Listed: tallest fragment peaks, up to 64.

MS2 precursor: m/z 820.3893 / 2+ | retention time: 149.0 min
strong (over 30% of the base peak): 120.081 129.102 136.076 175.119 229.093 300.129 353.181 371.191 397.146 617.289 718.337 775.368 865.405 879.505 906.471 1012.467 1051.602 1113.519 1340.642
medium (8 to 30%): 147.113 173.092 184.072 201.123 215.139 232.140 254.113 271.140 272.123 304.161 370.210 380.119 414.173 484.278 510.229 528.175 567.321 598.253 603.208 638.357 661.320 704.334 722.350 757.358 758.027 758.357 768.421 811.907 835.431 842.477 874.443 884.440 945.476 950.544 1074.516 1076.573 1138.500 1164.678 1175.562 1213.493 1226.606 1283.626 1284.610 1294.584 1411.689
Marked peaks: [(175.12, "y1"), (304.16, "y2"), (617.29, "y5"), (718.34, "y6"), (865.41, "y7"), (1012.47, "y8"), (1113.52, "y9"), (1226.61, "y10"), (1283.63, "y11"), (1340.64, "y12"), (1411.69, "y13"), (229.09, "b2"), (300.13, "b3"), (414.17, "b5"), (775.37, "b8"), (397.15, "b5-NH3"), (510.23, "b6-NH3"), (757.36, "b8-H2O"), (215.14, "int. LT"), (120.08, "imm F")]
Peptide candidates:
1) (cam)-GNAGGLTFFTPSEER (60%)
2) none of these (40%)
Precursor neutral mass: 1638.764 Da

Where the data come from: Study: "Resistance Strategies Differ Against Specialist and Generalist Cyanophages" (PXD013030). Conditions of this sample: organism: Synechococcus; treatment: cyanophage infection. Digest: trypsin. Instrument: Q Exactive; fragmentation: HCD.